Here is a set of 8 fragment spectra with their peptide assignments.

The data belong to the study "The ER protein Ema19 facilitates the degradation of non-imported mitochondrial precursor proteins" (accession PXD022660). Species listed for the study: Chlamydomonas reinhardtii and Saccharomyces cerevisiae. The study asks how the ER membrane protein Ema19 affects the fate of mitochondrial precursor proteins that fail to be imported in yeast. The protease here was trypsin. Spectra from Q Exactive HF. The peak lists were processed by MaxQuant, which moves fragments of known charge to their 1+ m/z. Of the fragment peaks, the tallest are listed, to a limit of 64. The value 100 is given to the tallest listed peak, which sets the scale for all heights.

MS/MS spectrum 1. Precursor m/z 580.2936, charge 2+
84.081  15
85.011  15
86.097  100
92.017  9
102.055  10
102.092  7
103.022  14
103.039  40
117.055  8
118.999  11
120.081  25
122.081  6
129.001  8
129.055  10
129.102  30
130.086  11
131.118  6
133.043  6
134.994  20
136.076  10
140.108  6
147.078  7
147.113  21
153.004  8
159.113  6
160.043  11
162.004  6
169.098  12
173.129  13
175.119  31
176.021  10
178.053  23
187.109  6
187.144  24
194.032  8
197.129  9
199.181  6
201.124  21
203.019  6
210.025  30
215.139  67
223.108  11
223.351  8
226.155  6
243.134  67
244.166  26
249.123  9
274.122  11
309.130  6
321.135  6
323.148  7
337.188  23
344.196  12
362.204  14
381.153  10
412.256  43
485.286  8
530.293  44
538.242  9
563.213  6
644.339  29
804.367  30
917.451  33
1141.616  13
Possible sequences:
1. LELC[Carbamidomethyl]NPAGSAK, probability 0.99
Chemical formula: C48H82N14O17S
Share of listed intensity explained: 45%
From protein: Putative mitochondrial cysteine synthase (MCY1, P53206)
Protein positions: 76-86
Ion assignments: 84.081 -> Imm-K-NH3; 86.097 -> Imm-L/I; 102.055 -> Imm-E; 129.102 -> y1-H2O; 130.086 -> y1-NH3; 133.043 -> Imm-C(cam); 147.113 -> y1; 201.124 -> y2-NH3; 215.139 -> a2; 243.134 -> b2; 344.196 -> y4-H2O; 362.204 -> y4; 530.293 -> y6; 644.339 -> y7; 804.367 -> y8; 917.451 -> y9

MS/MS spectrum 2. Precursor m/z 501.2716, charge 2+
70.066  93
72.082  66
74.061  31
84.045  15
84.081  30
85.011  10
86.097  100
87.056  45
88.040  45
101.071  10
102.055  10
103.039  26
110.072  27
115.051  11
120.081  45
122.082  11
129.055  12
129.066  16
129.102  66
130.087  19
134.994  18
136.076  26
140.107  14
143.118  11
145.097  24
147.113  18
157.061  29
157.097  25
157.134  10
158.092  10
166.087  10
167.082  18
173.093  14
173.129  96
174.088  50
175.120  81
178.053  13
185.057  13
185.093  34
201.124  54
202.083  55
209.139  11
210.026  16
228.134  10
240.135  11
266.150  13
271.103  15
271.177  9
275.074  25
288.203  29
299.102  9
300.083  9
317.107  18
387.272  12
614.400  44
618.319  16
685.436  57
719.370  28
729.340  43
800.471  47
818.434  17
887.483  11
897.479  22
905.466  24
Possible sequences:
1. NSDALNVLR, probability 0.99
Chemical formula: C41H72N14O15
Share of listed intensity explained: 39%
From protein: Ribosome biogenesis protein TSR1 (TSR1, Q07381)
Protein positions: 232-240
Ion assignments: 72.082 -> Imm-V; 86.097 -> Imm-L/I; 87.056 -> a1; 88.040 -> Imm-D; 158.092 -> y1-NH3; 174.088 -> a2; 175.120 -> y1; 185.057 -> b2-NH3; 202.083 -> b2; 271.177 -> y2-NH3; 288.203 -> y2; 299.102 -> b3-H2O; 300.083 -> b3-NH3; 317.107 -> b3; 387.272 -> y3; 614.400 -> y5; 685.436 -> y6; 800.471 -> y7

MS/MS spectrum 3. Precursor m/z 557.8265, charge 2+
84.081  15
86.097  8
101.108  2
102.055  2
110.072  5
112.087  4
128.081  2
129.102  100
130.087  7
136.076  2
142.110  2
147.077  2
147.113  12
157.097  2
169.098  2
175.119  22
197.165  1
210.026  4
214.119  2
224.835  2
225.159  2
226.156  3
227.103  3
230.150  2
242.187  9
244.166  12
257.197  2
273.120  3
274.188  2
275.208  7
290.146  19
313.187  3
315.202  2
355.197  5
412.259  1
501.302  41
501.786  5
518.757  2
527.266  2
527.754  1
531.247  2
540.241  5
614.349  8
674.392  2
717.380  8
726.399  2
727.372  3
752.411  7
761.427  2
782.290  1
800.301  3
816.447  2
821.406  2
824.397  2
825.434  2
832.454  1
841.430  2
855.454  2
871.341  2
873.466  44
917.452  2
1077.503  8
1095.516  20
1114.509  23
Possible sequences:
1. LKGVTDPEKK, probability 0.99
Chemical formula: C49H87N13O16
Share of listed intensity explained: 58%
From protein: GMP synthase [glutamine-hydrolyzing] (GUA1, P38625)
Protein positions: 294-303
Ion assignments: 84.081 -> Imm-K-NH3; 86.097 -> Imm-L/I; 101.108 -> Imm-K; 102.055 -> Imm-E; 129.102 -> y1-H2O; 130.087 -> y1-NH3; 147.113 -> y1; 225.159 -> b2-NH3; 242.187 -> b2; 257.197 -> y2-H2O; 275.208 -> y2; 355.197 -> internal PEK; 501.302 -> y4; 614.349 -> b6; 717.380 -> y6; 816.447 -> y7; 855.454 -> y8-H2O; 873.466 -> y8

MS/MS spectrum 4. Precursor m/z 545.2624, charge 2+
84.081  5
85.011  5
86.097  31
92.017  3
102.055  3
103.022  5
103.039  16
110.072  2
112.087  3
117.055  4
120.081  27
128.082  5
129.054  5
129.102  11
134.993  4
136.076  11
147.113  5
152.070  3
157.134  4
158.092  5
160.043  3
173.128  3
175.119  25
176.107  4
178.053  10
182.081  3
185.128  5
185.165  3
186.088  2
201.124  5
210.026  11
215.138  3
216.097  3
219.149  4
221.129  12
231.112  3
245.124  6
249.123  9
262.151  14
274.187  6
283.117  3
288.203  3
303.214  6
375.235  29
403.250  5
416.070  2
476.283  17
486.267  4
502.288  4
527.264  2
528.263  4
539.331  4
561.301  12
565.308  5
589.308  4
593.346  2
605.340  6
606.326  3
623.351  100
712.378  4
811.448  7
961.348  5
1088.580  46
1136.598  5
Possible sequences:
1. LSLEDQDNR, probability 0.90
Chemical formula: C43H72N14O19
Share of listed intensity explained: 13%
From protein: Protein SIP5 (SIP5, P40210)
Protein positions: 469-477
Ion assignments: 86.097 -> Imm-L/I; 102.055 -> Imm-E; 112.087 -> Imm-R-NH3; 158.092 -> y1-NH3; 173.128 -> a2; 175.119 -> y1; 201.124 -> b2

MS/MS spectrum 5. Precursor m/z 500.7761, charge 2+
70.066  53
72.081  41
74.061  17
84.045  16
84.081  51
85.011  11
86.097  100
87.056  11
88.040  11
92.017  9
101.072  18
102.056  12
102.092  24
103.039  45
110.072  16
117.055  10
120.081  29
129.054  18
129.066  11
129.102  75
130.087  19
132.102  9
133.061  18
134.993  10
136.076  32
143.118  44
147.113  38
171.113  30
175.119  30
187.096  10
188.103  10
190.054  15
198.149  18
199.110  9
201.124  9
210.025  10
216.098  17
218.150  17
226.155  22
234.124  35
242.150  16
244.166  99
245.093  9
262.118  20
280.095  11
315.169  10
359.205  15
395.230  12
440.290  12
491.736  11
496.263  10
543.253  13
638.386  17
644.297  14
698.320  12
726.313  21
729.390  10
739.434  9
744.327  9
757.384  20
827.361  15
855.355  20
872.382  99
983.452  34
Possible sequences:
1. NFTPTPVPK, probability 0.98
Chemical formula: C47H73N11O13
Share of listed intensity explained: 41%
From protein: Origin recognition complex subunit 2 (ORC2, P32833)
Protein positions: 215-223
Ion assignments: 70.066 -> Imm-P; 72.081 -> Imm-V; 74.061 -> Imm-T; 84.081 -> Imm-K-NH3; 87.056 -> a1; 120.081 -> Imm-F; 129.102 -> y1-H2O; 130.087 -> y1-NH3; 147.113 -> y1; 226.155 -> y2-H2O; 234.124 -> a2; 244.166 -> y2; 245.093 -> b2-NH3; 262.118 -> b2; 395.230 -> internal PTPV; 440.290 -> y4; 543.253 -> b5-H2O; 638.386 -> y6; 729.390 -> a7; 739.434 -> y7; 757.384 -> b7

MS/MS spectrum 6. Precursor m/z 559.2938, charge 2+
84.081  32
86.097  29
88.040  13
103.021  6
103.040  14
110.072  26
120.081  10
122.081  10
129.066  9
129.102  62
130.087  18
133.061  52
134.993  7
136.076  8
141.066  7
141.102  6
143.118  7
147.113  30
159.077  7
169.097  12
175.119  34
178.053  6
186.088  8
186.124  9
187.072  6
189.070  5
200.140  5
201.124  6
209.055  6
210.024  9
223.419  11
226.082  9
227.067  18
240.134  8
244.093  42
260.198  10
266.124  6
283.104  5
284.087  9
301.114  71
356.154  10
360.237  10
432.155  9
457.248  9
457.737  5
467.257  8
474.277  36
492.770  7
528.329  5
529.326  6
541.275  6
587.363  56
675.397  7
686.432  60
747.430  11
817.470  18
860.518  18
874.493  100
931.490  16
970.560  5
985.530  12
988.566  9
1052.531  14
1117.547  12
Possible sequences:
1. DQGMVINGKR, probability 0.99
Chemical formula: C45H80N16O15S
Share of listed intensity explained: 54%
From protein: Protein transport protein SEC61 (SEC61, P32915)
Protein positions: 397-406
Ion assignments: 84.081 -> Imm-K-NH3; 86.097 -> Imm-L/I; 88.040 -> a1; 175.119 -> y1; 186.088 -> internal QG; 186.124 -> internal GK; 189.070 -> internal GM; 226.082 -> b2-H2O; 227.067 -> b2-NH3; 244.093 -> b2; 283.104 -> b3-H2O; 284.087 -> b3-NH3; 301.114 -> b3; 360.237 -> y3; 432.155 -> b4; 457.248 -> y4-NH3; 474.277 -> y4; 587.363 -> y5; 686.432 -> y6; 817.470 -> y7; 874.493 -> y8; 985.530 -> y9-NH3

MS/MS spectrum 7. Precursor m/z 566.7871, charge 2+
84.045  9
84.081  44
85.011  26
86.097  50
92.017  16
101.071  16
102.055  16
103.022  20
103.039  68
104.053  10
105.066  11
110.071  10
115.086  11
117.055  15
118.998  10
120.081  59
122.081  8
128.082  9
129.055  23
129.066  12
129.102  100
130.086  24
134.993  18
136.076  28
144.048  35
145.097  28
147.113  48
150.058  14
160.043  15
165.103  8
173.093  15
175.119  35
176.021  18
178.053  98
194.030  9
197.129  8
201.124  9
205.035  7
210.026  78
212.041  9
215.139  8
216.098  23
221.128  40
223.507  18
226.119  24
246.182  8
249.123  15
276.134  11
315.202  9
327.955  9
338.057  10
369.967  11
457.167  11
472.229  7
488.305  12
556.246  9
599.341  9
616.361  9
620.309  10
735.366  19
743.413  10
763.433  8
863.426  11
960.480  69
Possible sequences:
1. TAPQELNMTK, probability 0.90
Chemical formula: C47H81N13O17S
Share of listed intensity explained: 33%
From protein: Arginyl-tRNA--protein transferase 1 (ATE1, P16639)
Protein positions: 102-111
Ion assignments: 84.045 -> Imm-E-H2O; 84.081 -> Imm-K-NH3; 86.097 -> Imm-L/I; 101.071 -> Imm-Q; 102.055 -> Imm-E; 104.053 -> Imm-M; 129.102 -> y1-H2O; 130.086 -> y1-NH3; 145.097 -> a2; 147.113 -> y1; 173.093 -> b2; 472.229 -> y8-NH3^2; 735.366 -> y6; 863.426 -> y7; 960.480 -> y8

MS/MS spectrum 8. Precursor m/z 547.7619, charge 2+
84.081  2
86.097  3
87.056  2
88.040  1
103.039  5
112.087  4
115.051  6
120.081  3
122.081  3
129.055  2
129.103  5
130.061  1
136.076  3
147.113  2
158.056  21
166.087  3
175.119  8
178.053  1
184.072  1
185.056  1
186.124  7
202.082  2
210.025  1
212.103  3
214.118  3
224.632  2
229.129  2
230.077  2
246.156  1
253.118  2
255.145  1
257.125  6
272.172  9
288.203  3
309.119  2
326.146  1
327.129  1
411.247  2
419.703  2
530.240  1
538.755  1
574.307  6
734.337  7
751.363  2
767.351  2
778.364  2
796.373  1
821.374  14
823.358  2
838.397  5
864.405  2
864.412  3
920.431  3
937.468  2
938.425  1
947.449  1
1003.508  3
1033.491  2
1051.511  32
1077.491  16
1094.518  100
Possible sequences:
1. SSRRSC[Carbamidomethyl]DAR, probability 0.90
Chemical formula: C39H71N19O16S
Share of listed intensity explained: 39%
From protein: Uncharacterized protein (CHLRE_17g712500v5, A0A2K3CPN8)
Protein positions: 693-701
Ion assignments: 88.040 -> Imm-D; 112.087 -> Imm-R-NH3; 175.119 -> y1; 229.129 -> y2-NH3; 246.156 -> y2; 538.755 -> parent-H2O^2; 574.307 -> b5; 734.337 -> b6; 1094.518 -> parent